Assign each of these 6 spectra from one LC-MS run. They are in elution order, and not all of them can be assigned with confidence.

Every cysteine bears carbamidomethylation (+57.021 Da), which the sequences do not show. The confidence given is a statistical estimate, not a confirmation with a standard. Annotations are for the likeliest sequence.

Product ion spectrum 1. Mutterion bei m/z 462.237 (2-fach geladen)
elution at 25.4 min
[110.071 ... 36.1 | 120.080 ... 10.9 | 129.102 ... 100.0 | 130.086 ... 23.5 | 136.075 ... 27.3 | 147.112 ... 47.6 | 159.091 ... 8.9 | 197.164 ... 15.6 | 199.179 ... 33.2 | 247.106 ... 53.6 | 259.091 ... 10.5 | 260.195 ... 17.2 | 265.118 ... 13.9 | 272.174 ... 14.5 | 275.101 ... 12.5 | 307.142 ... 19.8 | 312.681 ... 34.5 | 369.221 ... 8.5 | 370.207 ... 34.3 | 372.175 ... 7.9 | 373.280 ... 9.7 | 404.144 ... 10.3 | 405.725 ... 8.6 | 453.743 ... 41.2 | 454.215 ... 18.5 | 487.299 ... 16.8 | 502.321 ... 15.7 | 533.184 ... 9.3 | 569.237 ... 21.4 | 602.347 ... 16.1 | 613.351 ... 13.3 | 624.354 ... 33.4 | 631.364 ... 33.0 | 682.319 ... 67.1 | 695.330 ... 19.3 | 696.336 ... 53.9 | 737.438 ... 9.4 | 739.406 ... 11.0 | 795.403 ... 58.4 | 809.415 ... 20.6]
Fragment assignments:
- y1, 147.112
- y2, 260.195
- y3, 373.280
- y4, 502.321
- y5, 631.364
- y1-H2O, 129.102
- y1-NH3, 130.086
- y5-H2O, 613.351
- b2-H2O, 275.101
- b3-H2O, 404.144
- b4-H2O, 533.184
- a2, 265.118
- internal EEL, 372.175
- Imm-Y, 136.075
Suggested sequence: EYEELIK (fairly high, 95%)

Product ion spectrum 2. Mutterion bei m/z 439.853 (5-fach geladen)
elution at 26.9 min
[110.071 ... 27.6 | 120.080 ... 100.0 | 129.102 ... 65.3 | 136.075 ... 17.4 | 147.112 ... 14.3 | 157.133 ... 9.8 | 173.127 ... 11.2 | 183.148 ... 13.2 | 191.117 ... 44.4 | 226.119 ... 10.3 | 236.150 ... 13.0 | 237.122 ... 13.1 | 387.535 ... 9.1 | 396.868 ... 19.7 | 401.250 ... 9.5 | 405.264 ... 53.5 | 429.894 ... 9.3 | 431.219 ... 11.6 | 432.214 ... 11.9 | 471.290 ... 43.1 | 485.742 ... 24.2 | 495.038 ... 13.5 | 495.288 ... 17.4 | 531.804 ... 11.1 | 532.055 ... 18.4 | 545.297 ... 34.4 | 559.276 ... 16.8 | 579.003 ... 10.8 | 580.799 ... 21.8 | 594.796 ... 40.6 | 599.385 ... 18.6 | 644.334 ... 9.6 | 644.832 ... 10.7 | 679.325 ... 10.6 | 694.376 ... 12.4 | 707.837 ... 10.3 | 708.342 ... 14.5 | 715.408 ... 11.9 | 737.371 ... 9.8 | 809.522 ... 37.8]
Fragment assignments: none
Suggested sequence: none found

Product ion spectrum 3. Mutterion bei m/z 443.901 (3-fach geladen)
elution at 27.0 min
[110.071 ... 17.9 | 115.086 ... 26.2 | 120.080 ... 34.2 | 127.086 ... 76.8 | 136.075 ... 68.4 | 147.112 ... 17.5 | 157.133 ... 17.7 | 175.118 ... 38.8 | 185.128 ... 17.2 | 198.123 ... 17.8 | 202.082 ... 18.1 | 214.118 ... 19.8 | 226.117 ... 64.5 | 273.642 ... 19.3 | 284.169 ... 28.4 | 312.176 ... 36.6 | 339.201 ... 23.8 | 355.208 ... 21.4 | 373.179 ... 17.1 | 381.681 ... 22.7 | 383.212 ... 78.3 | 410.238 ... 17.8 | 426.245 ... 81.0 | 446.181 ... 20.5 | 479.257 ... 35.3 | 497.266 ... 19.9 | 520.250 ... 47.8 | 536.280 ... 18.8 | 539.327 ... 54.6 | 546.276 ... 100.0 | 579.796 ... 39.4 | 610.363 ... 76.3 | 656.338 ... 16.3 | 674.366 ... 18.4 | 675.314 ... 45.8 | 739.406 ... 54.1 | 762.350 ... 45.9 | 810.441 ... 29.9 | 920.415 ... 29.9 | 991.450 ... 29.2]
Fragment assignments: none
Suggested sequence: unknown

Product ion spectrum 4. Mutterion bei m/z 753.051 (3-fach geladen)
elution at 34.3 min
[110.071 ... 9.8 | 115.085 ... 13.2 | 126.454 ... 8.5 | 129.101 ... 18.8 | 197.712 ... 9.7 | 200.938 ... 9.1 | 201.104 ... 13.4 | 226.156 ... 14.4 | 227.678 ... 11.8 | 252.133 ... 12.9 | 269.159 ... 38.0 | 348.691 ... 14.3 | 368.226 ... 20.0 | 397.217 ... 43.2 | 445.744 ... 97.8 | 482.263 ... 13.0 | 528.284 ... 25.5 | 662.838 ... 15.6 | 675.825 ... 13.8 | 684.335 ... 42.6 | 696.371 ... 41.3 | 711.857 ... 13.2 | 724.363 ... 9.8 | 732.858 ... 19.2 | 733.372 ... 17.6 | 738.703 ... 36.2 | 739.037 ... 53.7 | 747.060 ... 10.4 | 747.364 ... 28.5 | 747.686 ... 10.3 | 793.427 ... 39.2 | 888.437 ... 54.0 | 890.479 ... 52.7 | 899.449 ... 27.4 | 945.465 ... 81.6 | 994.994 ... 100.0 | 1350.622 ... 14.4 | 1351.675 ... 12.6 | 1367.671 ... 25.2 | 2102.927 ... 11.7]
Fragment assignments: none
Suggested sequence: no confident match

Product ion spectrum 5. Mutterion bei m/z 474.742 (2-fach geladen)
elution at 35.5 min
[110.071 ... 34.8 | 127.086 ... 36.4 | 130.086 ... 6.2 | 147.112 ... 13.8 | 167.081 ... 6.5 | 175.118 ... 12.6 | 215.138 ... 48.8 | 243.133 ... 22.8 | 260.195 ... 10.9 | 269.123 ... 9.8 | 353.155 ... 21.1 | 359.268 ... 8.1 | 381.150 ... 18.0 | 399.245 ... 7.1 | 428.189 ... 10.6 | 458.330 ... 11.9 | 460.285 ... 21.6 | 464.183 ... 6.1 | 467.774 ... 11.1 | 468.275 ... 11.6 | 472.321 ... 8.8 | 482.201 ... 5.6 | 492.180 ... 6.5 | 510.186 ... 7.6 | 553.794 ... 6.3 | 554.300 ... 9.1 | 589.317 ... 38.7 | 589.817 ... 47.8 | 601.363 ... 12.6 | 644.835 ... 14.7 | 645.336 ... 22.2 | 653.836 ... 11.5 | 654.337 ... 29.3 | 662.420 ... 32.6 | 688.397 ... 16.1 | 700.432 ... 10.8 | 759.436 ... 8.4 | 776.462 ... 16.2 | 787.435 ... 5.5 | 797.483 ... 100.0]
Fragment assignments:
- y1, 175.118
- y4, 460.285
- y6, 688.397
Suggested sequence: EMDLSVVR (low, 60%); else anything else (low, 40%)
Likely also present: LEAGDHPVELLAR/3 at m/z 473.92, with b2 243.133, y4 472.321, y5 601.363, y6 700.432, y7 797.483

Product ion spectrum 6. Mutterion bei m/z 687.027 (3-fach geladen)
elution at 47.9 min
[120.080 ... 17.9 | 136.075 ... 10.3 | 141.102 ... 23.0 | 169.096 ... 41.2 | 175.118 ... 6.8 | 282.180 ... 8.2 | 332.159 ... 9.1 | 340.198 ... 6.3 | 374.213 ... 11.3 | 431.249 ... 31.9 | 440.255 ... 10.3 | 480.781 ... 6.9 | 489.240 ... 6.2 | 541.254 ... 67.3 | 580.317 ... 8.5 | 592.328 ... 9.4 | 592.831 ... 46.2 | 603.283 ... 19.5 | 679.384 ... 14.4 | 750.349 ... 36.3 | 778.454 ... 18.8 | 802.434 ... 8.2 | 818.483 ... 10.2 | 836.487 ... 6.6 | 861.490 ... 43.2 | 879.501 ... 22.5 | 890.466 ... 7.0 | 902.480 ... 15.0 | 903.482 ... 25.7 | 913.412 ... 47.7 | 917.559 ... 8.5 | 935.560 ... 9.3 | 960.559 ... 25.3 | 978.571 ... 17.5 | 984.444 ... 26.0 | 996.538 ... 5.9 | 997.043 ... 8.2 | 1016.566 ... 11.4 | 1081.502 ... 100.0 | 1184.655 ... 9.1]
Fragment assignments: none
Suggested sequence: no reliable match

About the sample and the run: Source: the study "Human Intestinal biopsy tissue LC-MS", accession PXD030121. The biological material was derived from Homo sapiens. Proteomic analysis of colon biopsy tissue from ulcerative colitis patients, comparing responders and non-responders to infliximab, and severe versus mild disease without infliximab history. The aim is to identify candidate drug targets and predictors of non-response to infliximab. The sample: material: colon biopsy tissue; clinical group: severe ulcerative colitis; treatment: none (no infliximab history). Peptides were generated by digestion with trypsin. Instrument = Orbitrap Exploris 480; fragmentation = HCD.